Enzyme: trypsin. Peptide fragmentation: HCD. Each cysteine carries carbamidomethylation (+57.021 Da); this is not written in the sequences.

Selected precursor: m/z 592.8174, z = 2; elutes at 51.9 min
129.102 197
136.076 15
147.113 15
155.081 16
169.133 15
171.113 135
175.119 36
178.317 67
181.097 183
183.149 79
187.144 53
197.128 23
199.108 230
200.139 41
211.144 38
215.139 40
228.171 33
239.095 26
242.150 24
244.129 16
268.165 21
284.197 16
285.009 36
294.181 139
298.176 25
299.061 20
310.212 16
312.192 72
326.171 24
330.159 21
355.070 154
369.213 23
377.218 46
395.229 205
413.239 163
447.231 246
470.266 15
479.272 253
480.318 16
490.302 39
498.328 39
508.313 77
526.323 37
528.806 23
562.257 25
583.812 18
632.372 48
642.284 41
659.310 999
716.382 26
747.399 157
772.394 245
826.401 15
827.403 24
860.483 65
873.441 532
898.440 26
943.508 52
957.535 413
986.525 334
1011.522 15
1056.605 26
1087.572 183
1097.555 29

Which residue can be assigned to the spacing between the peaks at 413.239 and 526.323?
A difference of 113.084 is observed; it matches leucine or isoleucine (L/I), residue mass 113.084.

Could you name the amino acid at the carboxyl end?
R, that is, arginine.

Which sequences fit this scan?
PTITLPDGSQR
Estimated probability: 99%
Other possibilities: none found

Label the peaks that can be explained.
| m/z | ion |
|---|---|
| 659.310 | y6+ |
| 873.441 | y8+ |
| 986.525 | y9+ |
| 447.231 | y4+ |
| 772.394 | y7+ |
| 199.108 | b2+ |
| 395.229 | b4-H2O+ |
| 181.097 | b2-H2O+ |
| 1087.572 | y10+ |
| 413.239 | b4+ |
| 294.181 | b3-H2O+ |
| 171.113 | a2+ |
| 183.149 | internal-LP-CO |
| 508.313 | b5-H2O+ |
| 312.192 | b3+ |
| 187.144 | internal-TI-CO |
| 642.284 | y6-NH3+ |
| 215.139 | internal-TI |
| 498.328 | a5+ |
| 211.144 | internal-LP |
| 526.323 | b5+ |
| 175.119 | y1+ |
| 562.257 | y5+ |
| 326.171 | internal-LPD |
| 197.128 | internal-TI-H2O |
| 330.159 | y6++ |
| 583.812 | precursor-H2O++ |
| 284.197 | a3+ |
Another precursor seems to contribute: KVPIDTSVLGR (2+, m/z 592.85): b2+ 228.171, y6+ 632.372, y7+ 747.399, y8+ 860.483, y9+ 957.535, y10+ 1056.605